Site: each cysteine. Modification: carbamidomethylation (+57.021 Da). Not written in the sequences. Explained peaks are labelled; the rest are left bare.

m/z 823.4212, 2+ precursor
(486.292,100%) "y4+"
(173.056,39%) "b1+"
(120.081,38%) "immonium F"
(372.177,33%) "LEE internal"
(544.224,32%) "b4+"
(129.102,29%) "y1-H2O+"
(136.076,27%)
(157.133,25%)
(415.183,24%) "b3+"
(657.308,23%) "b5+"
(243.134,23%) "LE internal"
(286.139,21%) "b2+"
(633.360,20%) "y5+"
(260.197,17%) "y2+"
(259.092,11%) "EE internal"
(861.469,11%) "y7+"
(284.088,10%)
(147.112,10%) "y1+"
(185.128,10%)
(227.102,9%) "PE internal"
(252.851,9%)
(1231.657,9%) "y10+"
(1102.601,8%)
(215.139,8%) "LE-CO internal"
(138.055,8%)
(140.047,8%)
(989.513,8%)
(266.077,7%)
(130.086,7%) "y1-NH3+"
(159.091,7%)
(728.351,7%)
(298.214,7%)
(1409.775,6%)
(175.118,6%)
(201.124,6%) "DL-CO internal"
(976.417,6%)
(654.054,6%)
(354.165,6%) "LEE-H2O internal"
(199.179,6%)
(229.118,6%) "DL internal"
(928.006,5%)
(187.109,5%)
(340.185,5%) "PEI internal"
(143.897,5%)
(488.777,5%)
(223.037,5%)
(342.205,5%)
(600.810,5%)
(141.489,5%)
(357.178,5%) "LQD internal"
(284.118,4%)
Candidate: [Carbamyl]-ELEELQDLFPEIK - probable, 90%
Modified residues: carbamylation on the N-terminus
Calculated monoisotopic mass: 1644.8247 Da
Precursor error: +1.9 ppm
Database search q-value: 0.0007
Protein match: Nuclear autoantigenic sperm protein (NEMVEDRAFT_v1g245662, A7SJG6)
Organism: Nematostella vectensis
Observed mass: 1644.828 Da
Order not fixed by the main ion series: D7-L8, P10-E11

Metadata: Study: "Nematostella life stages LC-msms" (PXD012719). The biological source of the sample is Nematostella vectensis. The proteins had been digested by trypsin. MS instrument: Q Exactive. The peak lists were processed by MaxQuant, which moves fragments of known charge to their 1+ m/z.